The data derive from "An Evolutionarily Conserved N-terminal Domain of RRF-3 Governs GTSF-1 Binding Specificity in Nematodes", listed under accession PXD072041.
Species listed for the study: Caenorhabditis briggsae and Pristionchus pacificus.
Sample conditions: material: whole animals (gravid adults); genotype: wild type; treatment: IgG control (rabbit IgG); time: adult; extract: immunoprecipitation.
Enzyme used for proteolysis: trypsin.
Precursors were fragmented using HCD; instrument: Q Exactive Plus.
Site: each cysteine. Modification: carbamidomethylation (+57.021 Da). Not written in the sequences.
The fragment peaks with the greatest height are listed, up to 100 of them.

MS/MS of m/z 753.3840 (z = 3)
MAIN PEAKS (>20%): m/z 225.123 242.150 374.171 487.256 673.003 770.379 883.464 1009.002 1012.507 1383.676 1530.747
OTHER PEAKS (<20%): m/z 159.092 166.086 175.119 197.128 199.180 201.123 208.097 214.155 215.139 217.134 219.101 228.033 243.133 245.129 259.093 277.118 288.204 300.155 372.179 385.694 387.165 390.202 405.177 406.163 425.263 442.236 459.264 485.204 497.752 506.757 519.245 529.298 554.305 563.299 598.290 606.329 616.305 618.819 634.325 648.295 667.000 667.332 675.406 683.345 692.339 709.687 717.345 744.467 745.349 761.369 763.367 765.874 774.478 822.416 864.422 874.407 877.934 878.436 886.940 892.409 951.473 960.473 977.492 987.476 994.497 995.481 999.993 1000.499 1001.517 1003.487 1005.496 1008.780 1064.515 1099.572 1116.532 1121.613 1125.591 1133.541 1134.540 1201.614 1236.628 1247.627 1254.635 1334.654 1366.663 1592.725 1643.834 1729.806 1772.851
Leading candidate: IQPFELFEEIELSEEHLR (confidence 0.99)
Modified residues: none
Matched intensity: 83%
Backbone bonds with an ion: 16 of 17
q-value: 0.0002
Ions assigned: 175.119 -> y1+ | 201.123 -> internal LS | 214.155 -> a2+ | 215.139 -> internal EL-CO | 217.134 -> internal PF-CO | 225.123 -> b2-NH3+ | 242.150 -> b2+ | 243.133 -> internal EL | 245.129 -> internal PF | 259.093 -> internal EE | 277.118 -> internal FE | 288.204 -> y2+ | 372.179 -> internal EEI | 374.171 -> internal PFE | 385.694 -> y6++ | 390.202 -> internal FEL | 406.163 -> internal FEE | 425.263 -> y3+ | 442.236 -> y7++ | 487.256 -> internal PFEL | 497.752 -> y8-H2O++ | 506.757 -> y8++ | 519.245 -> internal ELFE | 554.305 -> y4+ | 563.299 -> y9++ | 598.290 -> b5-NH3+ | 618.819 -> y10-H2O++ | 634.325 -> internal PFELF | 673.003 -> y16+++ | 683.345 -> y5+ | 692.339 -> y11++ | 763.367 -> internal PFELFE | 765.874 -> y12++ | 770.379 -> y6+ | 822.416 -> y13++ | 877.934 -> y14-H2O++ | 878.436 -> y14-H2O++ isotope | 883.464 -> y7+ | 886.940 -> y14++ | 951.473 -> y15-H2O++ | 960.473 -> y15++ | 987.476 -> b8-NH3+ | 994.497 -> y8-H2O+ | 995.481 -> y8-NH3+ | 999.993 -> y16-H2O++ | 1000.499 -> y16-H2O++ isotope | 1009.002 -> y16++ | 1012.507 -> y8+ | 1064.515 -> y17-NH3++ | 1116.532 -> b9-NH3+ | 1125.591 -> y9+ | 1236.628 -> y10-H2O+ | 1254.635 -> y10+ | 1383.676 -> y11+ | 1530.747 -> y12+ | 1643.834 -> y13+